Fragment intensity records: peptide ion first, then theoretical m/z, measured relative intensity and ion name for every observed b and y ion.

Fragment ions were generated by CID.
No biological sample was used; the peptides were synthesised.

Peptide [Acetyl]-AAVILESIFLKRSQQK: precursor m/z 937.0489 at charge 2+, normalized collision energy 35
275.1714 1 y(2)
284.1605 52 b(3)
397.2445 100 b(4)
403.2299 3 y(3)
490.2620 20 y(4)
510.3286 73 b(5)
517.8089 26 y(8)(2+)
574.3510 1 y(9)(2+)
614.3710 2 b(11)(2+)
617.8669 23 y(10)(2+)
639.3712 33 b(6)
646.3631 89 y(5)
682.3882 11 y(11)(2+)
692.4216 7 b(12)(2+)
726.4033 14 b(7)
735.9376 2 b(13)(2+)
738.9303 24 y(12)(2+)
774.4581 62 y(6)
795.4723 11 y(13)(2+)
799.9669 10 b(14)(2+)
839.4873 8 b(8)
845.0065 15 y(14)(2+)
863.9962 18 b(15)(2+)
880.5251 15 y(15)(2+)
887.5421 47 y(7)
986.5557 16 b(9)
1034.6106 93 y(8)
1099.6398 3 b(10)
1147.6946 27 y(9)
1234.7267 62 y(10)
1363.7692 36 y(11)
1383.8358 20 b(12)
1470.8679 5 b(13)
1476.8533 27 y(12)
1589.9374 14 y(13)
1598.9265 9 b(14)
1726.9850 11 b(15)

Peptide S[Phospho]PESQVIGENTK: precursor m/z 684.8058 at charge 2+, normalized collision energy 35
248.1605 2 y(2)
265.0584 6 b(2)
362.2034 20 y(3)
380.7136 8 y(7)(2+)
394.1010 8 b(3)
444.7429 3 y(8)(2+)
481.1330 5 b(4)
488.2589 5 y(9)(2+)
491.2460 8 y(4)
548.2675 100 y(5)
552.7802 4 y(10)(2+)
601.3066 12 y(11)(2+)
609.1916 6 b(5)
661.3515 63 y(6)
708.2600 13 b(6)
760.4199 28 y(7)
821.3441 14 b(7)
878.3655 2 b(8)
888.4785 16 y(8)
975.5106 61 y(9)
1007.4081 5 b(9)
1104.5531 2 y(10)
1121.4510 4 b(10)
1201.6060 1 y(11)
1222.4988 4 b(11)

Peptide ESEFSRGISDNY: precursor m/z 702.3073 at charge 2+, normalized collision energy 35
296.1241 16 y(2)
346.1245 3 b(3)
411.1510 9 y(3)
412.6985 1 y(7)(2+)
493.1929 4 b(4)
498.1831 52 y(4)
529.7487 4 y(9)(2+)
554.7489 2 b(10)(2+)
580.2249 4 b(5)
594.2700 13 y(10)(2+)
611.2672 31 y(5)
637.7860 4 y(11)(2+)
668.2886 12 y(6)
736.3260 14 b(6)
793.3475 2 b(7)
824.3897 9 y(7)
906.4316 100 b(8)
911.4218 21 y(8)
993.4636 16 b(9)
1058.4901 11 y(9)
1108.4906 18 b(10)
1187.5327 6 y(10)
1222.5334 3 b(11)